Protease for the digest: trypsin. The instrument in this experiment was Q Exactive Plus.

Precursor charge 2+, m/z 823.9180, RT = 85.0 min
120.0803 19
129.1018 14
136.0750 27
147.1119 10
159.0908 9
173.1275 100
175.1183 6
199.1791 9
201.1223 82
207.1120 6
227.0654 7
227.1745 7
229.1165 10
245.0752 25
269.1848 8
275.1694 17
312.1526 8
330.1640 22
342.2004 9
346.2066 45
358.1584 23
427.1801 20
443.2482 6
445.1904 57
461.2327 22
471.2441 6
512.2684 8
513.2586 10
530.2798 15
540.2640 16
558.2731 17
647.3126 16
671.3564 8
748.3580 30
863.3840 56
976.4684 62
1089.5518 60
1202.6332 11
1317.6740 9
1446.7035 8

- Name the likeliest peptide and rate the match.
  SLEDILLDTWDAGAK (0.99)

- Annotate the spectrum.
  147.11 [y1], 275.17 [y3], 346.21 [y4], 461.23 [y5], 647.31 [y6], 748.36 [y7], 863.38 [y8], 976.47 [y9], 1089.55 [y10], 1202.63 [y11], 1446.70 [y13], 201.12 [b2], 330.16 [b3], 445.19 [b4], 558.27 [b5], 671.36 [b6], 129.10 [y1-H2O], 312.15 [b3-H2O], 427.18 [b4-H2O], 540.26 [b5-H2O], 173.13 [a2], 530.28 [a5], 199.18 [int IL-CO], 227.07 [int ED-H2O], 227.17 [int IL], 229.12 [int DI], 245.08 [int ED], 342.20 [int DIL], 358.16 [int LED], 443.25 [int LLDT], 471.24 [int LEDI], 159.09 [immonium W]

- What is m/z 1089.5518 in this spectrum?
  The signal at m/z 1089.5518 is annotated y10: the last 10 residues (LLDTWDAGAK), charge 1+.

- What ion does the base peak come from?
  That's a2 at m/z 173.1275, in other words the first 2 residues (SL), charge 1+, minus CO.

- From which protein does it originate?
  Uncharacterized protein (PTTT1_LOCUS47041, A0A8J9SHR0), residues 122 to 136.